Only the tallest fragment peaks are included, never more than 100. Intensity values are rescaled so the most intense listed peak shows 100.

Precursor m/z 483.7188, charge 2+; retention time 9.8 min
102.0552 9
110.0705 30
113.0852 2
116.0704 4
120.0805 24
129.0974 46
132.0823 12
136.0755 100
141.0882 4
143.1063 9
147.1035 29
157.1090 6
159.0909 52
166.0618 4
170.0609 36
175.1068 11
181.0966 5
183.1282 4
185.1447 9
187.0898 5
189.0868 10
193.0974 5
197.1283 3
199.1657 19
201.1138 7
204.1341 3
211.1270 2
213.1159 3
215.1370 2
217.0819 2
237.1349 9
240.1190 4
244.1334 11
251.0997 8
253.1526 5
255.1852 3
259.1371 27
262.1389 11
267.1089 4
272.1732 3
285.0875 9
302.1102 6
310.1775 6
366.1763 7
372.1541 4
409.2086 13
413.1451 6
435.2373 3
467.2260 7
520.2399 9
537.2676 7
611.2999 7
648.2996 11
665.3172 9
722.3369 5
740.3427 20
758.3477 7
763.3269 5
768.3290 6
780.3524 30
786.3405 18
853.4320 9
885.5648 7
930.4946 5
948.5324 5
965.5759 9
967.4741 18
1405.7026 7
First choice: WDQQFDK 0.99
Modifications: none; Elemental formula: C44H59N11O14; Explained intensity: 24%; Backbone bonds with an ion: 5 of 6; Neutral mass: 965.423 Da; Order taken from the database: D6-K7
Assignments:
  120.08 Imm-F
  159.09 Imm-W
  244.13 y2-H2O
  262.14 y2
  302.11 b2
  409.21 y3
  413.15 b3-NH3
  520.24 y4-NH3
  537.27 y4
  648.30 y5-NH3
  665.32 y5
  763.33 y6-NH3
  780.35 y6

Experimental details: Proteolysis was carried out with trypsin.